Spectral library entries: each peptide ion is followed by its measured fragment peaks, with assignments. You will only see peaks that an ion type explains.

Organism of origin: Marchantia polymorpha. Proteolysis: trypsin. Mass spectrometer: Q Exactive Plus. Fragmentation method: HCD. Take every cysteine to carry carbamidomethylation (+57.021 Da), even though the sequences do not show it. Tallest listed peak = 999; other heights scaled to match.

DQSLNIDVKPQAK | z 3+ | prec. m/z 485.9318
129.102	830	y1-H2O
130.086	557	y1-NH3
147.113	999	y1
200.139	261	y2-H2O
201.123	283	y2-NH3
216.098	97	a2
218.150	103	y2
226.083	141	b2-H2O
227.066	268	b2-NH3
244.093	423	b2
297.156	96	int(PQA)
315.166	379	int(SLN)
335.716	204	y6(2+)
343.163	109	int(NID)
393.228	205	y7(2+)
425.252	69	y4-H2O
443.261	860	y4
449.770	207	y8(2+)
498.283	108	y9-NH3(2+)
506.793	491	y9(2+)
563.335	148	y10(2+)
571.356	185	y5
606.850	365	y11(2+)
646.330	76	b12-H2O(2+)
662.365	95	y12-NH3(2+)
670.422	241	y6
785.451	568	y7
898.533	150	y8
1012.573	142	y9
How sure: almost certain

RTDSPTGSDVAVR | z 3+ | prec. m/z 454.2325
112.087	37	R-NH3 immonium
117.066	35	int(GS-CO)
127.050	35	int(GS-H2O)
143.118	45	int(VA-CO)
145.060	64	int(GS)
157.108	32	y1-H2O
158.092	57	y1-NH3
171.112	95	int(VA)
175.119	382	y1
203.066	39	int(DS)
242.076	50	int(GSD-H2O)
257.161	62	y2-NH3
260.087	37	int(GSD)
274.186	105	y2
279.137	45	b5(2+)
320.655	150	b6-H2O(2+)
328.197	55	y3-NH3
329.661	55	b6(2+)
343.183	57	y7-H2O(2+)
345.224	597	y3
349.166	167	b7-H2O(2+)
373.182	443	b3
432.217	66	a4
442.206	191	b4-H2O
444.292	580	y4
448.229	150	precursor-H2O(3+)
450.194	107	b9-H2O(2+)
460.209	999	b4
559.319	390	y5
630.317	84	a6
640.302	46	b6-H2O
646.350	214	y6
658.314	155	b6
685.364	88	y7-H2O
697.318	41	b7-H2O
703.371	517	y7
715.339	123	b7
784.353	51	b8-H2O
786.407	93	y8-H2O
804.422	136	y8
899.380	74	b9-H2O
917.396	125	b9
How sure: almost certain

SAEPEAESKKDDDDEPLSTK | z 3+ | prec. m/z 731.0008
102.055	156	E immonium
129.103	176	y1-H2O
130.086	55	y1-NH3
131.081	408	a2
147.113	140	y1
159.076	676	b2
199.107	66	int(EP-CO)
217.083	57	int(ES)
227.103	71	int(EP)
288.120	198	b3
298.140	50	int(AEP)
335.192	92	y3
545.332	177	y5
635.295	961	b12-H2O(2+)
656.362	87	y6-H2O
674.377	62	y6
714.302	490	b7
739.353	57	y13(2+)
789.395	63	y7
803.879	54	y14(2+)
839.403	172	y15(2+)
903.917	179	y16(2+)
943.440	68	y17-H2O(2+)
943.947	101	y17-NH3(2+)
952.441	999	y17(2+)
1007.966	67	y18-H2O(2+)
1134.477	76	y10
1262.592	59	y11
How sure: almost certain